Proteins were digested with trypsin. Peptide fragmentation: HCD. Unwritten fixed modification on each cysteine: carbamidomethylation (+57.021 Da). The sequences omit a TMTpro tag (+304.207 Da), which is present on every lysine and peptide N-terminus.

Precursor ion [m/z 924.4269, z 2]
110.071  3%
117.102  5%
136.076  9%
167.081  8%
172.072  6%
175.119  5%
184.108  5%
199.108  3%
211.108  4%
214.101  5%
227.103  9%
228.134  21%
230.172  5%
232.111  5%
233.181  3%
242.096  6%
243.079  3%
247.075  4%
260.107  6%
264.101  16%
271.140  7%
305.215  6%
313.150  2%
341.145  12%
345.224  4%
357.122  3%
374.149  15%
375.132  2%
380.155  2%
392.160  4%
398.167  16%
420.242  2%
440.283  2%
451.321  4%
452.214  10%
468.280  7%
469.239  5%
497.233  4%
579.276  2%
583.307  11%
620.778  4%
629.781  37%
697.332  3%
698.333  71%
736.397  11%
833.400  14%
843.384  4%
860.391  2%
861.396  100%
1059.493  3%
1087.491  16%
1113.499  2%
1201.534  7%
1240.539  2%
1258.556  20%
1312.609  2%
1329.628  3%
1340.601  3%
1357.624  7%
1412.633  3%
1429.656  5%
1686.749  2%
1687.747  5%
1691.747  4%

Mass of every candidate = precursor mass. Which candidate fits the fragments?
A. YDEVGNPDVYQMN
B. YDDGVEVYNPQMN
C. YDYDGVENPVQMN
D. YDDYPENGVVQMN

Chosen: D (YDDYPENGVVQMN). Matches among the b and y ions: 4 for A, 5 for B, 6 for C and 10 for D.

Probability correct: 99%
Annotation:
  136.076 imm. Y
  172.072 NG internal
  199.108 PE-28 internal
  227.103 PE internal
  228.134 VQ internal
  232.111 QM-28 internal
  247.075 y2-17
  260.107 QM internal
  264.101 y2
  271.140 NGV internal
  305.215 intact tag
  341.145 PEN internal
  374.149 y3-18
  375.132 y3-17
  392.160 y3
  398.167 PENG internal
  440.283 a1
  468.280 b1
  497.233 PENGV internal
  583.307 b2
  698.333 b3
  833.400 a4
  843.384 b4-18
  861.396 b4
  1059.493 a6
  1087.491 b6
  1201.534 b7
  1240.539 b8-18
  1258.556 b8
  1329.628 a9
  1340.601 b9-17
  1357.624 b9